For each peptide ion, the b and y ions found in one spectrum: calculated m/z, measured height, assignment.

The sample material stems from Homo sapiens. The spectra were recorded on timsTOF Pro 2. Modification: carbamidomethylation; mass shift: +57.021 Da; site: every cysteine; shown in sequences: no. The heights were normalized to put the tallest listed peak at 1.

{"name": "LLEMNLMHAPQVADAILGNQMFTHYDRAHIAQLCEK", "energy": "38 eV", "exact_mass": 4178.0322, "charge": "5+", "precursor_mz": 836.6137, "mz_values": [227.18, 356.22, 436.19, 487.26, 491.75, 601.30, 639.82, 670.84, 677.33, 689.35, 714.39, 748.37, 752.37, 782.39, 817.91, 820.90, 845.43, 861.45, 871.43, 944.96, 1010.48, 1053.52, 1069.55, 1074.51, 1080.55, 1131.53, 1146.07, 1150.57, 1160.04, 1216.58, 1270.13, 1273.13, 1278.63, 1308.64, 1366.16, 1377.70, 1401.68, 1448.74, 1503.74, 1563.77, 1634.80], "intensity_values": [0.27, 0.26, 0.48, 0.12, 0.42, 0.36, 0.47, 0.57, 0.53, 0.12, 0.86, 0.55, 0.12, 0.47, 0.57, 0.57, 0.42, 0.13, 0.41, 0.34, 0.27, 0.13, 0.51, 0.29, 0.14, 0.97, 0.12, 0.49, 1.00, 0.28, 0.24, 0.93, 0.47, 0.12, 0.26, 0.12, 0.13, 0.26, 0.27, 0.29, 0.14], "ion": ["b2", "b3", "y3", "b4", "b8^2+", "b5", "b11^2+", "y11^2+", "y5", "b12^2+", "b6", "y6", "y12^2+", "b14^2+", "b15^2+", "y13^2+", "b7", "y7", "y14^2+", "y15^2+", "y16^2+", "b9", "y9", "y17^2+", "b20^2+", "y18^2+", "b21^2+", "b10", "y19^2+", "y20^2+", "b23^2+", "y21^2+", "b11", "y22^2+", "y23^2+", "b12", "y24^2+", "b13", "y12", "b14", "b15"]}

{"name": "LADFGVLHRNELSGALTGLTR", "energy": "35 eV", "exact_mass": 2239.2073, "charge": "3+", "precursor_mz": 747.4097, "mz_values": [300.16, 389.25, 447.22, 504.25, 505.28, 547.32, 562.30, 603.31, 626.83, 660.40, 683.37, 694.39, 716.40, 726.88, 731.44, 755.39, 762.92, 788.46, 790.91, 819.46, 847.45, 853.46, 868.99, 875.49, 897.50, 897.98, 926.49, 971.04, 983.03, 988.58, 1009.56, 1028.55, 1064.07, 1231.66], "intensity_values": [0.24, 0.24, 0.27, 0.21, 0.28, 0.77, 0.41, 0.35, 0.54, 0.40, 0.66, 0.47, 0.29, 0.11, 0.12, 0.52, 0.75, 0.10, 0.84, 1.00, 0.35, 0.11, 0.83, 0.56, 0.45, 0.49, 0.10, 0.33, 0.23, 0.47, 0.33, 0.63, 0.64, 0.10], "ion": ["b3", "y3", "b4", "b5", "b9^2+", "y5", "b10^2+", "b6", "b11^2+", "y6", "b12^2+", "y13^2+", "b7", "b13^2+", "y7", "b14^2+", "y14^2+", "y8", "b15^2+", "y15^2+", "b16^2+", "b8", "y16^2+", "y9", "y17^2+", "b17^2+", "b18^2+", "y18^2+", "b19^2+", "y10", "b9", "y19^2+", "y20^2+", "y12"]}

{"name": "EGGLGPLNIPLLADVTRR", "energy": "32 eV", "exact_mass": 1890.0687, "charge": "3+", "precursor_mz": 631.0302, "mz_values": [520.81, 531.34, 577.36, 634.38, 646.36, 690.92, 739.45, 767.96, 830.48, 853.01, 881.52, 1040.62, 1153.71], "intensity_values": [0.46, 0.23, 0.20, 0.53, 0.13, 0.44, 0.51, 1.00, 0.12, 0.27, 0.33, 0.19, 0.24], "ion": ["y9^2+", "y4", "y10^2+", "y11^2+", "y5", "y12^2+", "y13^2+", "y14^2+", "y7", "y16^2+", "y17^2+", "y9", "y10"]}

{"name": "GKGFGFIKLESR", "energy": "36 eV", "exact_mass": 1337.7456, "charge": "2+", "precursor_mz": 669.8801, "mz_values": [262.15, 390.21, 391.19, 447.24, 504.28, 594.30, 632.37, 707.39, 745.46, 835.48, 892.53, 948.57, 949.55, 1077.61, 1096.61, 1153.64], "intensity_values": [0.91, 0.21, 0.63, 0.22, 0.45, 0.89, 1.00, 0.47, 0.25, 0.22, 0.10, 0.23, 0.48, 0.11, 0.31, 0.57], "ion": ["y2", "b4", "y3", "b5", "y4", "b6", "y5", "b7", "y6", "b8", "y7", "b9", "y8", "b10", "y9", "y10"]}

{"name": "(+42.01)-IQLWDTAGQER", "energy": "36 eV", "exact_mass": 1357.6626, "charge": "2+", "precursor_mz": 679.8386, "mz_values": [489.24, 560.28, 583.32, 661.33, 776.35, 962.43, 1075.52, 1184.56], "intensity_values": [0.92, 0.41, 0.49, 0.36, 0.64, 0.84, 0.23, 1.00], "ion": ["y4", "y5", "b4", "y6", "y7", "y8", "y9", "b10"]}

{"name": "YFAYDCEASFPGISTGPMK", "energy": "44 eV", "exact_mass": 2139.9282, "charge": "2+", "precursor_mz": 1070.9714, "mz_values": [311.14, 382.18, 432.23, 533.28, 545.24, 620.31, 660.27, 790.41, 887.47, 949.34, 1020.38, 1034.53, 1107.41, 1121.57, 1192.60, 1481.68, 1596.70], "intensity_values": [0.29, 0.60, 0.27, 0.29, 0.12, 0.52, 0.58, 0.11, 1.00, 0.22, 0.38, 0.69, 0.60, 0.11, 0.32, 0.13, 0.32], "ion": ["b2", "b3", "y4", "y5", "b4", "y6", "b5", "y8", "y9", "b7", "b8", "y10", "b9", "y11", "y12", "y14", "y15"]}

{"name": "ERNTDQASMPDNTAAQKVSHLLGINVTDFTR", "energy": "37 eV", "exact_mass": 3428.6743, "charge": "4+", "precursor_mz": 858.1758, "mz_values": [372.67, 408.19, 423.24, 451.70, 517.22, 538.26, 568.31, 616.27, 624.85, 639.31, 680.28, 693.38, 730.81, 744.33, 801.84, 815.36, 850.48, 852.42, 865.87, 902.40, 950.03, 1022.53, 1022.97, 1033.44, 1036.07, 1093.09, 1135.61, 1148.04, 1150.60, 1199.13, 1245.52, 1248.69, 1264.65, 1308.17, 1359.56, 1385.75], "intensity_values": [1.00, 0.95, 0.74, 0.96, 0.60, 0.12, 0.74, 0.32, 0.54, 0.32, 0.30, 0.49, 0.77, 0.26, 0.15, 0.30, 0.49, 0.86, 0.28, 0.65, 0.77, 0.19, 0.30, 0.56, 0.31, 0.36, 0.15, 0.49, 0.53, 0.42, 0.16, 0.12, 0.70, 0.33, 0.51, 0.49], "ion": ["b6^2+", "b7^2+", "y3", "b8^2+", "b9^2+", "y4", "y10^2+", "b5", "y11^2+", "y5", "b12^2+", "y12^2+", "b13^2+", "b6", "b15^2+", "b7", "y15^2+", "y7", "b16^2+", "b8", "y17^2+", "y9", "b19^2+", "b9", "y19^2+", "y20^2+", "y10", "b21^2+", "y21^2+", "y22^2+", "b11", "y11", "y23^2+", "y24^2+", "b12", "y12"]}